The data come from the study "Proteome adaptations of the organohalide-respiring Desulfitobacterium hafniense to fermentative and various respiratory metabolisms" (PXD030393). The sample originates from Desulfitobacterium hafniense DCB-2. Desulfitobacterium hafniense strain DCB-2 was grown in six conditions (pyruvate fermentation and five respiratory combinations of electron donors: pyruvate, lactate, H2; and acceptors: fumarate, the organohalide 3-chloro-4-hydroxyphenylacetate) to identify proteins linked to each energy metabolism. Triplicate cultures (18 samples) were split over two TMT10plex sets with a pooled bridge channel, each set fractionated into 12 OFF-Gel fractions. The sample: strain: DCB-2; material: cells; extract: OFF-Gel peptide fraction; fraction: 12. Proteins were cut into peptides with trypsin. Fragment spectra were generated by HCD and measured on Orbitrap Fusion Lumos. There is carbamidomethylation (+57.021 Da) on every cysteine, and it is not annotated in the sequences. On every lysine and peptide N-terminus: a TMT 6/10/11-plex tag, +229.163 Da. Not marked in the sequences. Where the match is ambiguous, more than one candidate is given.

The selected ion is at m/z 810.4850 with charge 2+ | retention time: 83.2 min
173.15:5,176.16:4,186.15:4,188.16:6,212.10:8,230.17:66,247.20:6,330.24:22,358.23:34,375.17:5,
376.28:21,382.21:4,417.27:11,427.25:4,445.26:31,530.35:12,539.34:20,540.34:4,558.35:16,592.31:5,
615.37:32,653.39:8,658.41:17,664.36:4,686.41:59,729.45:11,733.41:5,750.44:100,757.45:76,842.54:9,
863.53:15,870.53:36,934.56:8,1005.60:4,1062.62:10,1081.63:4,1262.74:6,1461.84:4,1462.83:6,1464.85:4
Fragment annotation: 212.10 [PN internal], 230.17 [whole tag], 330.24 [a1], 358.23 [b1], 375.17 [PNY internal], 376.28 [y1], 417.27 [a2], 427.25 [b2-H2O], 445.26 [b2], 530.35 [a3], 539.34 [y2], 540.34 [b3-H2O], 558.35 [b3], 615.37 [b4], 653.39 [y3], 658.41 [a5], 686.41 [b5], 729.45 [a6], 733.41 [y4-NH3], 750.44 [y4], 757.45 [b6], 842.54 [a7], 863.53 [y5], 870.53 [b7], 934.56 [y6], 1005.60 [y7], 1062.62 [y8], 1081.63 [b9], 1262.74 [y10]
Peptide: QSLGAALPNYK
Certainty: confident
Modifications: only the fixed ones
Chemical formula: C68[13C]8H124N16[15N]2O20
Matched intensity: 92%
From protein: PilT protein domain protein (Dhaf_0393, B8G1T7)
Residues: 165-175
Measured neutral mass: 1618.955 Da
Order not fixed by the main ion series: none